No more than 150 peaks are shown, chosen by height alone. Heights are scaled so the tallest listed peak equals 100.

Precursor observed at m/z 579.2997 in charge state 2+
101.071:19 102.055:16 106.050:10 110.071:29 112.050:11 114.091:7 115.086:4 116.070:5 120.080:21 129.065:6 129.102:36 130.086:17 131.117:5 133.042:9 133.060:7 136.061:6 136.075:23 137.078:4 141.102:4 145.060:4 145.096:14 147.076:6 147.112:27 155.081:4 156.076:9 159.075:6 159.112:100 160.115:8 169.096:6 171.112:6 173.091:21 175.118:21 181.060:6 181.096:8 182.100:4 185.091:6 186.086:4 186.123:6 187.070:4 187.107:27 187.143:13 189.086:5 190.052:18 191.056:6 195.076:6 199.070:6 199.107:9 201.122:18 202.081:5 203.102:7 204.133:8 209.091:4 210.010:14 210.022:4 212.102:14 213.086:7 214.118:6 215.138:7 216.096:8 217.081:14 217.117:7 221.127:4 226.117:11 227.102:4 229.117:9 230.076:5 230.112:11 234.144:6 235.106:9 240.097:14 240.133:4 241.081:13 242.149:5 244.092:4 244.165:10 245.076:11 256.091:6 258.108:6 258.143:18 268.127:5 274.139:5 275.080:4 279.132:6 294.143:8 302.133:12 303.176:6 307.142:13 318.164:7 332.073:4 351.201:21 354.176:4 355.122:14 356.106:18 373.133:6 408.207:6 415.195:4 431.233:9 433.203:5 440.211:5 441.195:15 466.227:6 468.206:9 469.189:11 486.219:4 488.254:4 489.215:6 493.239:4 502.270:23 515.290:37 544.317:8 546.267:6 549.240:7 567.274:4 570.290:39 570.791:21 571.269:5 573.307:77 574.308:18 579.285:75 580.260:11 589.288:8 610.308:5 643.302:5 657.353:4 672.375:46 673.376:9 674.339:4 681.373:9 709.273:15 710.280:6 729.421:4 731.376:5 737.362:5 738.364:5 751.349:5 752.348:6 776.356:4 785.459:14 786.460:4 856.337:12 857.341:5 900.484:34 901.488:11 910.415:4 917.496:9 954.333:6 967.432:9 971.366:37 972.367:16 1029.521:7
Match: QEDLVAAQQR (confidence 0.99)
Molecular formula: C47H80N16O18 | Mass error: +1.0 ppm | Cleavages seen: 9 of 9 | From protein: Major antigen-like (LOC116302482, A0A6P8ILJ0) | Order taken from the database: none
Peaks accounted for:
101.071: a1
102.055: Imm-E
175.118: y1
230.112: a2
240.097: b2-H2O
241.081: b2-NH3
242.149: internal-VAA
258.108: b2
303.176: y2
355.122: b3-H2O
356.106: b3-NH3
373.133: b3
431.233: y3
468.206: b4-H2O
469.189: b4-NH3
486.219: b4
502.270: y4
567.274: b5-H2O
570.290: prec-H2O²⁺
570.791: prec-H2O²⁺ M+1
573.307: y5
574.308: y5 M+1
672.375: y6
673.376: y6 M+1
785.459: y7
786.460: y7 M+1
900.484: y8
901.488: y8 M+1
1029.521: y9

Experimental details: Sample from Actinia fragacea. Experimental condition: extract: SDT buffer protein extract, trypsin digest. Proteolysis: trypsin. What were the spectra measured on? Q Exactive HF.